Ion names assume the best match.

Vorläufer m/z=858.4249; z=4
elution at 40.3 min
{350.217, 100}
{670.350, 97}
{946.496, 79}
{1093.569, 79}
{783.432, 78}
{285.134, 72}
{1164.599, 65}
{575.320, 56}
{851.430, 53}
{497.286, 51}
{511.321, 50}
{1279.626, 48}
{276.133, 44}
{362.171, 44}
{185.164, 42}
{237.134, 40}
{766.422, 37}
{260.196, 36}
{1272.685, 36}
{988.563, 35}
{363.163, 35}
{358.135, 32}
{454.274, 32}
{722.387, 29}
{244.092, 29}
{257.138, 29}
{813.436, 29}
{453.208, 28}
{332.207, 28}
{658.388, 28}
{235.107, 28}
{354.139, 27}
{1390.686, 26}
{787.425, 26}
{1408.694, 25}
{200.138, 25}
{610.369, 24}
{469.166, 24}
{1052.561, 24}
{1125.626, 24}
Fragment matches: y2-18 200.138; internal TDH 354.139; internal DQN 358.135; internal DFV 362.171; internal QSF 363.163; internal TDHV 453.208; y4 454.274; y6 670.350; y7 783.432; b7 851.430; y8 946.496; y9 1093.569; y10 1164.599; y11 1279.626
Peptide: LKDFVTM(ox)IQSFQVIDQNQDAFYITDHVAK
ID confidence: 90%
Chemical formula: C155H236N38O48S
Explained intensity: 43%
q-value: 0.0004
Protein: DNA 3'-5' helicase (Fjoh_2924, A5FFS5)
Observed mass: 3429.670 Da

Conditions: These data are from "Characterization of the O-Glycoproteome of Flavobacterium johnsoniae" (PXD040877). Taxonomy: Flavobacterium johnsoniae UW101. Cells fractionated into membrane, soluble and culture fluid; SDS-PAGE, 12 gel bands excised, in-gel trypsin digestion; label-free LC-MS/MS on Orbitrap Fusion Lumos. The sample: strain: UW101; material: soluble fraction; extract: SDS-PAGE gel bands, trypsin digest. Cleavage enzyme: trypsin. Acquired on Orbitrap Fusion Lumos.